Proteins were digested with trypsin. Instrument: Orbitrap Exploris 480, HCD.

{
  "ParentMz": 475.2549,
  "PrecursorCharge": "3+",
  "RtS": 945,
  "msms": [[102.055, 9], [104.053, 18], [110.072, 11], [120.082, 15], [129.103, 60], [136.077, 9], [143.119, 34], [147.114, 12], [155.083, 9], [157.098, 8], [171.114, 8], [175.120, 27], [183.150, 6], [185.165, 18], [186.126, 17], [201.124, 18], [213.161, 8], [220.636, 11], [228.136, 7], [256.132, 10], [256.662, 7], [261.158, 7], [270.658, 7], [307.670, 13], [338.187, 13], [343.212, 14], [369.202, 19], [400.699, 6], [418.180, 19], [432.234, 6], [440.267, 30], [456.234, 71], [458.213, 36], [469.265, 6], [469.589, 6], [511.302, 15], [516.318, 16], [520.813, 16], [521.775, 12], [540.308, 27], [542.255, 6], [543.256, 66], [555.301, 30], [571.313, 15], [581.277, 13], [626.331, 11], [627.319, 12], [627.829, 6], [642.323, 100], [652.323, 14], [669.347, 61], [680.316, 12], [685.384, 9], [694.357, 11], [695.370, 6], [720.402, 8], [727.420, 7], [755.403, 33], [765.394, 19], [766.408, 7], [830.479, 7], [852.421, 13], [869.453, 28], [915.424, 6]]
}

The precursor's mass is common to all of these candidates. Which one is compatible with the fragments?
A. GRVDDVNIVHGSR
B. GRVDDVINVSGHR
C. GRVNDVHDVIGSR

Option: B; peptide: GRVDDVINVSGHR.

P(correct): 99%
Interpreted peaks: 110.072 (imm H), 175.120 (y1+), 185.165 (int. VI-CO), 213.161 (int. VI), 228.136 (int. IN), 369.202 (y3+), 456.234 (y4+), 543.256 (b5+), 555.301 (y5+), 642.323 (b6+), 652.323 (y6-NH3+), 669.347 (y6+), 755.403 (b7+), 852.421 (b8-NH3+), 869.453 (b8+)